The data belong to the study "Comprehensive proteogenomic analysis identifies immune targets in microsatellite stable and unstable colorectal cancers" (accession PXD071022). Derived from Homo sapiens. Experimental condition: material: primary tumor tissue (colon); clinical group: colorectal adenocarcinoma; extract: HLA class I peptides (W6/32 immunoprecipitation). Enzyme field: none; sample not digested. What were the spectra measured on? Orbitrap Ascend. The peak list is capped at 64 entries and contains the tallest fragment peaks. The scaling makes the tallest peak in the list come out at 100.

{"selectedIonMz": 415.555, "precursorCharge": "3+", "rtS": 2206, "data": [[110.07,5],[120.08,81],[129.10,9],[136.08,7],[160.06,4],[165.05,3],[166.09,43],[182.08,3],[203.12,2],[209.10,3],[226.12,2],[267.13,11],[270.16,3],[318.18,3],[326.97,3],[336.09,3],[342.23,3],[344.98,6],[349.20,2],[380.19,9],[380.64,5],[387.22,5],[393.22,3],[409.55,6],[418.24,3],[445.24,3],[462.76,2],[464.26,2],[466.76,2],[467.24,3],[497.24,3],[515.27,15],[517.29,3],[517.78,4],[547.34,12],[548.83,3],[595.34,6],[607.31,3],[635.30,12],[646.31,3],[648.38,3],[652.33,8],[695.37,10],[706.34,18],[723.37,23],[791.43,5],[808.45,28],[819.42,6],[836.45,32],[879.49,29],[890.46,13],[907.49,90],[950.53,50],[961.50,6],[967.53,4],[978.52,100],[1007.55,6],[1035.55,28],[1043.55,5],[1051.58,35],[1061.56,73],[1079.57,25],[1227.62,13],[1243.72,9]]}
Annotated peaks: y1 +F (166.09), y2 +T (267.13), b4 (515.27), b5 +H (652.33), b6 +A (723.37), b7 +I (836.45), b8 +A (907.49), b9 +A (978.52), b10 +T (1079.57), b5-NH3 (635.30), b6-NH3 (706.34), b7-NH3 (819.42), b8-NH3 (890.46), b8-H2O++ (445.24), b9-NH3 (961.50), b10-H2O (1061.56), a6 (695.37), a7 (808.45), a8 (879.49), a9 (950.53), a10 (1051.58), precursor-H2O+++ (409.55), internal-HA (209.10), internal-HAIA (393.22), immonium H (110.07), immonium F (120.08)
Peptide call: RSRDHAIAATF [0.99]
Modified residues: none; Calculated mass: 1243.6422 Da; Share of listed intensity explained: 79%; Backbone bonds with an ion: 7 of 10; Source protein: Myeloid-associated differentiation marker (MYADM, Q96S97); Neutral mass: 1243.643 Da
Apparently also in the isolation window: RYFKTPRKF (3+, m/z 414.91): b3 (467.24), y4 (547.34), b4 (595.34), y5 (648.38)